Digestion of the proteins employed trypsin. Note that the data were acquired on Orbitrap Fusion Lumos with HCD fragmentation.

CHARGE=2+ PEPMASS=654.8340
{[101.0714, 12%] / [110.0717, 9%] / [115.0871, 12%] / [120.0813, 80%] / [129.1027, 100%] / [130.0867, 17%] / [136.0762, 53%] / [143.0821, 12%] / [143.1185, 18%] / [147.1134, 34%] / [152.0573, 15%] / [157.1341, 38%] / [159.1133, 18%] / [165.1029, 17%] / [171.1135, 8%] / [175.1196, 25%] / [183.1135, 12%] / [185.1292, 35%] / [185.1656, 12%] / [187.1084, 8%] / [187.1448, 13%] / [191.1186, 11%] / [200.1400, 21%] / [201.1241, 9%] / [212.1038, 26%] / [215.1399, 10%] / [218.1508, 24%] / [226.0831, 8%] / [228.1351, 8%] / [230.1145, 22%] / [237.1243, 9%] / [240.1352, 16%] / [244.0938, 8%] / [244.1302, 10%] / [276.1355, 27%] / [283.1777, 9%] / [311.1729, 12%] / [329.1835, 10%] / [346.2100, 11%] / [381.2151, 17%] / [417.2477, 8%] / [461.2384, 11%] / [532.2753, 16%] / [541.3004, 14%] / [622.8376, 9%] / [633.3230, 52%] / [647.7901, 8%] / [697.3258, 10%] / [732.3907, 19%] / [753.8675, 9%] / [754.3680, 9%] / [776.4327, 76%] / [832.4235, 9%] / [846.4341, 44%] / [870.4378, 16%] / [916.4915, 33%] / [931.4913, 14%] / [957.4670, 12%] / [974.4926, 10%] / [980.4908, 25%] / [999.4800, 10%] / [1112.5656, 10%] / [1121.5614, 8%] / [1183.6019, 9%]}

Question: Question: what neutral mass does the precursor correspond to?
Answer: The calculation (m/z − 1.00728) × 2 returns 1307.653 Da.

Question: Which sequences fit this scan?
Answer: AASVGM(ox)PYVIER (secure, 99%)

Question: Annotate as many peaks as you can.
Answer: {"115.0871": "a2", "136.0762": "Imm-Y", "143.0821": "b2", "175.1196": "y1", "212.1038": "b3-H2O", "230.1145": "b3", "244.1302": "SVG internal", "311.1729": "b4-H2O", "329.1835": "b4", "417.2477": "y3", "622.8376": "precursor-CH4SO^2+", "776.4327": "y6", "916.4915": "y8-CH4SO", "980.4908": "y8"}